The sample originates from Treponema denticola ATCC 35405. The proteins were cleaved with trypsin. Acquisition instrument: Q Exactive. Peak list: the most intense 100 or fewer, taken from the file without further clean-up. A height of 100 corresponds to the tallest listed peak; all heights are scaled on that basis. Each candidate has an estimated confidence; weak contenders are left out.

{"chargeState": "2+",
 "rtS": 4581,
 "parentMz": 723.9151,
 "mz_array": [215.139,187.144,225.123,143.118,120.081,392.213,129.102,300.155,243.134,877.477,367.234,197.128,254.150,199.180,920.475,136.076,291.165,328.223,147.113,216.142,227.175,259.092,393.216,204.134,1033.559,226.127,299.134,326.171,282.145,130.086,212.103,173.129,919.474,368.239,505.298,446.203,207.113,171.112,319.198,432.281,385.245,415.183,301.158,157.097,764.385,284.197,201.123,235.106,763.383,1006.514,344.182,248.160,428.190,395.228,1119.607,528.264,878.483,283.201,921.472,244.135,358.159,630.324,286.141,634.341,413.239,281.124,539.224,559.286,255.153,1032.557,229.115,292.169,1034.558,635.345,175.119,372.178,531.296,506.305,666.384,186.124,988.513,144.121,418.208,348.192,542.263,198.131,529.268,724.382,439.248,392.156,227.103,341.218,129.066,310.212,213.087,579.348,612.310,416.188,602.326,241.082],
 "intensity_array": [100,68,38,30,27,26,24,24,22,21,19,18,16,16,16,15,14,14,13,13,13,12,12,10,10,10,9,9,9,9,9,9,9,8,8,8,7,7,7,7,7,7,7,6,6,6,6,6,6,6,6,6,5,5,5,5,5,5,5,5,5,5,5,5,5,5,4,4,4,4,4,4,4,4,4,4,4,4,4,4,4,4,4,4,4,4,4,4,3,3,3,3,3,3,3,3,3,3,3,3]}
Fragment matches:
y(1): 147.11
y(2): 248.16
y(3): 319.20
y(4): 432.28
y(5): 579.35
y(6): 666.38
y(8): 877.48
y(9): 1006.51
y(10): 1119.61
b(2): 215.14
b(3): 328.22
y(1)-H2O: 129.10
y(1)-NH3: 130.09
y(9)-H2O: 988.51
b(2)-H2O: 197.13
b(3)-H2O: 310.21
a(2): 187.14
internal-PNS-H2O: 281.12
internal-PNS: 299.13
internal-SFL: 348.19
internal-PNSF: 446.20
internal-PNSFL: 559.29
internal-PNSFLA: 630.32
Imm-F: 120.08
b(2)-H2O iso1: 198.13
b(2) iso1: 216.14
y(8) iso1: 878.48
Interpretation: TLILEPNSFLATK (99%)
Mods: none
Formula: C67H111N15O20
Calculated monoisotopic mass: 1445.8130 Da
Mass error: +1.8 ppm
Backbone bonds with an ion: 10 of 12
Species: Treponema denticola
Measured neutral mass: 1445.816 Da
Order not fixed by the main ion series: T1-L2, P6-N7